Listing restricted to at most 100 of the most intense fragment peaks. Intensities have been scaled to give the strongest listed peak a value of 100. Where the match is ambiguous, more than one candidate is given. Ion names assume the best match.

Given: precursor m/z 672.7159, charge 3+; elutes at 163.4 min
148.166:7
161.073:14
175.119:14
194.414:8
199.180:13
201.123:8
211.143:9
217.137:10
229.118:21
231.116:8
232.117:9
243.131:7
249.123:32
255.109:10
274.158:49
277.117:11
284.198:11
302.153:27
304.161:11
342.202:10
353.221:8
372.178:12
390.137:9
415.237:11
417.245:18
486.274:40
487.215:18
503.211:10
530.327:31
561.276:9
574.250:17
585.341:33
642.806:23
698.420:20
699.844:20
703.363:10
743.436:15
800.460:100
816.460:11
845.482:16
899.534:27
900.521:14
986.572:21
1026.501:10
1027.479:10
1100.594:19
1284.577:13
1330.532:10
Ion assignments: 161.073 a1+ | 175.119 y1+ | 243.131 int IE | 274.158 a2+ | 284.198 int LAV | 302.153 b2+ | 304.161 y2+ | 415.237 b3+ | 417.245 y3+ | 486.274 b4+ | 530.327 y4+ | 585.341 b5+ | 698.420 b6+ | 743.436 y6+ | 800.460 y7+ | 899.534 y8+ | 986.572 y9+ | 1100.594 y10+
Call: [Carbamidomethyl]-MILAVLFANSVGNVLIER
Probability: 70%
Other contenders: M[Carbamidomethyl]ILAVLFANSVGNVLIER (confidence 5%)
The site of the modification is ambiguous.
Precursor neutral mass: 2015.126 Da

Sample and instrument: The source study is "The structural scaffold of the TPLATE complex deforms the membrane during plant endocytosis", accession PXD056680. The sample comes from Arabidopsis thaliana. Digestion: trypsin.